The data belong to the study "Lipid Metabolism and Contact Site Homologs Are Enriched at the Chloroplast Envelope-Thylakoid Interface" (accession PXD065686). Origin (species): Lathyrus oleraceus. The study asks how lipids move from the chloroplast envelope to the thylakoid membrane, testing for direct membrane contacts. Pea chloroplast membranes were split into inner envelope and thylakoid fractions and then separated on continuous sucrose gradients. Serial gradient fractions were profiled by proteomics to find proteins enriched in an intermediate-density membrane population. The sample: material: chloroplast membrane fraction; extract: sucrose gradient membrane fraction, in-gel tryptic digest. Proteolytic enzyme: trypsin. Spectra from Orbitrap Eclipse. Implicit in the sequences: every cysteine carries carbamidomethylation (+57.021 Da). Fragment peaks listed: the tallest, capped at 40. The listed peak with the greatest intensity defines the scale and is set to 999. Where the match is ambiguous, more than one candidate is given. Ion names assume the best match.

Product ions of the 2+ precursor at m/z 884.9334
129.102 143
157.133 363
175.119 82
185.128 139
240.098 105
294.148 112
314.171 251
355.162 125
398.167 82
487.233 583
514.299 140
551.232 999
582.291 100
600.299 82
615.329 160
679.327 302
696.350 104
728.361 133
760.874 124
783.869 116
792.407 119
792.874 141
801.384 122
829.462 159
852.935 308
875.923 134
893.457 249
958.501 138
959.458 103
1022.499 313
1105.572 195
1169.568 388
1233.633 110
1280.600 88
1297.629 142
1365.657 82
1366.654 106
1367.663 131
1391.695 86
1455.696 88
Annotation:
| m/z | ion |
|---|---|
| 294.148 | y2+ +M[Oxidation]K |
| 551.232 | y4+ +PC |
| 679.327 | y5+ +K |
| 792.407 | y6+ +L |
| 893.457 | y7+ +T |
| 1022.499 | y8+ +E |
| 1169.568 | y9+ +F |
| 1297.629 | y10+ +Q |
| 1455.696 | y12+ +GT |
| 792.874 | y13++ +E |
| 185.128 | b2+ +AL |
| 314.171 | b3+ +E |
| 600.299 | b6+ +GTQ |
| 129.102 | y1-H2O+ |
| 487.233 | y4-CH4SO+ |
| 615.329 | y5-CH4SO+ |
| 829.462 | y7-CH4SO+ |
| 958.501 | y8-CH4SO+ |
| 1105.572 | y9-CH4SO+ |
| 1233.633 | y10-CH4SO+ |
| 1280.600 | y10-NH3+ |
| 1391.695 | y12-CH4SO+ |
| 760.874 | y13-CH4SO++ |
| 783.869 | y13-H2O++ |
| 582.291 | b6-H2O+ |
| 157.133 | a2+ |
| 852.935 | parent-CH4SO++ |
| 875.923 | parent-H2O++ |
Possible identities:
- ALEGTQFETLKPCM[Oxidation]K (99%)
Monoisotopic mass: 1767.8535 Da
Backbone bonds with an ion: 10 of 14
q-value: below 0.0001
Protein's organism: Pisum sativum
Residues the ladder does not order: A1-L2, G4-T5, P12-C13, M14-K15